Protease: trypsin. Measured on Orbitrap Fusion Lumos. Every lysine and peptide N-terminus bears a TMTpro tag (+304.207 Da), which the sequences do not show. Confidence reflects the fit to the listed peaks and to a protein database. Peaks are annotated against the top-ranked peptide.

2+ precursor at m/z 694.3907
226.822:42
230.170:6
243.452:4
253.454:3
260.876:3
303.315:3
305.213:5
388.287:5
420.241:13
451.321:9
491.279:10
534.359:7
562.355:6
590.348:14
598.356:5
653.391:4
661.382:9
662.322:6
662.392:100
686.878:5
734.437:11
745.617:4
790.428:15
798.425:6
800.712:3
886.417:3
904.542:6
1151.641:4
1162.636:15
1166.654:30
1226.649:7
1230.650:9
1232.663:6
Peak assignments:
- y1, 451.321
- y2, 598.356
- b1, 420.241
- b2, 491.279
- b3, 590.348
- b4, 661.382
- b5, 790.428
- y2-CH4SO, 534.359
- y4-CH4SO, 734.437
- y6-CH4SO, 904.542
- a3, 562.355
- prec-CH4SO²⁺, 662.392
- whole tag, 305.213
Proposed sequence: DAVAEM(+15.99)K
Confidence: very strong
Elemental formula: C47[13C]14H104N10[15N]4O19S
Calculated mass: 1386.7674 Da
Mass error: -0.4 ppm
Bond coverage: 6 of 6
Order not shown by the fragments: none